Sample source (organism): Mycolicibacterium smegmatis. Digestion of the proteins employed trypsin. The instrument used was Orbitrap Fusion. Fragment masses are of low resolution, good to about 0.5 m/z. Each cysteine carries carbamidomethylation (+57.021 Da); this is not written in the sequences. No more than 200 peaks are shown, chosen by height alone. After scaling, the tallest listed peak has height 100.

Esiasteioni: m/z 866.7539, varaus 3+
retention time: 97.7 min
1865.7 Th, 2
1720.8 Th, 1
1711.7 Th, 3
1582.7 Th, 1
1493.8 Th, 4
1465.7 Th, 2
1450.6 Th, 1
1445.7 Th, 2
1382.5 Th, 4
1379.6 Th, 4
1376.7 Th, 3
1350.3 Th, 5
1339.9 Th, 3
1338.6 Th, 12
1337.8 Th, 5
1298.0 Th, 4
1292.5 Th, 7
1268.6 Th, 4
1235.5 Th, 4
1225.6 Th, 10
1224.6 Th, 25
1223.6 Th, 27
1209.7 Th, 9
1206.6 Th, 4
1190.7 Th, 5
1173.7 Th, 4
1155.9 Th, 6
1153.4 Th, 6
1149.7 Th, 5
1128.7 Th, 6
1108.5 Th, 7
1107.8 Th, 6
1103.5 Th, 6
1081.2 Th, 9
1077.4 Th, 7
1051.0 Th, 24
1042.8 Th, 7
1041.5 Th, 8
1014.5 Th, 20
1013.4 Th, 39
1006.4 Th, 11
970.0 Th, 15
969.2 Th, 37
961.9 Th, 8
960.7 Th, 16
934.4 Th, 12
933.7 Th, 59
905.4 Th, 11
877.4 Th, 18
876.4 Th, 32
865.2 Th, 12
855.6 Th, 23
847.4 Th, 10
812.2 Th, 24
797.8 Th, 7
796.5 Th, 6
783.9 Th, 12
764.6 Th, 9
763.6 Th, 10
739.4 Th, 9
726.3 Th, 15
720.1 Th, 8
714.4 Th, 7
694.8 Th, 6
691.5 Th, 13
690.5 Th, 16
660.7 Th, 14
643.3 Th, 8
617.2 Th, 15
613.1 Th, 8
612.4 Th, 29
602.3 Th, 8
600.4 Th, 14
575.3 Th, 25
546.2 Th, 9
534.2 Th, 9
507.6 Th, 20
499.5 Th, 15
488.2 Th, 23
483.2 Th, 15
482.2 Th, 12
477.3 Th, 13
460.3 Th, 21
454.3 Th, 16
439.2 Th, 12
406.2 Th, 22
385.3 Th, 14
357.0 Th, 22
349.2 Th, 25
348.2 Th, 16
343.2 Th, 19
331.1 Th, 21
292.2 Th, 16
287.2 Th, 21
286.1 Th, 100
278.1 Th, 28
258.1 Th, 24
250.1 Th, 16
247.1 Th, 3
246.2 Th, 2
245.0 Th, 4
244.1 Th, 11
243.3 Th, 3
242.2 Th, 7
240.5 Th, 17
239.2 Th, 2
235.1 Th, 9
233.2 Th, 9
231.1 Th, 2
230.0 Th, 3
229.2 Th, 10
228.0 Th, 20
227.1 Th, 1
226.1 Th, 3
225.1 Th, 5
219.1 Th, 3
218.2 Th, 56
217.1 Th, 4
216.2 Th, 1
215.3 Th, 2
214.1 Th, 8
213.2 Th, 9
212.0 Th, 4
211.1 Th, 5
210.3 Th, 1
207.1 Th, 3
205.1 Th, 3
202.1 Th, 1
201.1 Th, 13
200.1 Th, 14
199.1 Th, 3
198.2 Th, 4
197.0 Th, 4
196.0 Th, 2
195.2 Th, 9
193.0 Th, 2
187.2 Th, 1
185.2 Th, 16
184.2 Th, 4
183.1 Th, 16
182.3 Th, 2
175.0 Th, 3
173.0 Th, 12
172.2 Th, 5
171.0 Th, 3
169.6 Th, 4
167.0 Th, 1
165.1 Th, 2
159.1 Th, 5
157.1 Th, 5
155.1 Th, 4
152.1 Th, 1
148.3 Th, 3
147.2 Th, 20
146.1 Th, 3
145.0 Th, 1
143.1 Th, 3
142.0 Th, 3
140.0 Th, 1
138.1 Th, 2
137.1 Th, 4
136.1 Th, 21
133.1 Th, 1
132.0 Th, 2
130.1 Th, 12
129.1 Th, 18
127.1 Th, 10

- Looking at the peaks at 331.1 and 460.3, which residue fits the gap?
  Peak-to-peak difference 129.2; matches glutamate (E), residue mass 129.0.

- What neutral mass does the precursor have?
  Applying (m/z − 1.00728) × 3 yields 2597.240 Da.

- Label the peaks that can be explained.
  129.1  y1-18
136.1  Y immonium
147.2  y1
155.1  b2-18
159.1  W immonium
173.0  b2
200.1  y2-18
218.2  y2
258.1  a3
286.1  b3
331.1  y3
385.3  b4
460.3  y4
482.2  b5-17
575.3  y5
612.4  y10^2
726.3  y12^2
812.2  y14^2
855.6  y15^2
876.4  y7
877.4  y7 M+1
905.4  y16^2
933.7  y17^2
969.2  y18^2
1013.4  y8
1014.5  y8 M+1
1041.5  y19-18^2
1051.0  y19^2
1107.8  y20^2
1108.5  y9-18
1206.6  y10-17
1223.6  y10
1224.6  y10 M+1
1337.8  y11

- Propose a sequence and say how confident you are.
  1. GDLVNYAGVSGDLNPIHWDDEIAK (very strong)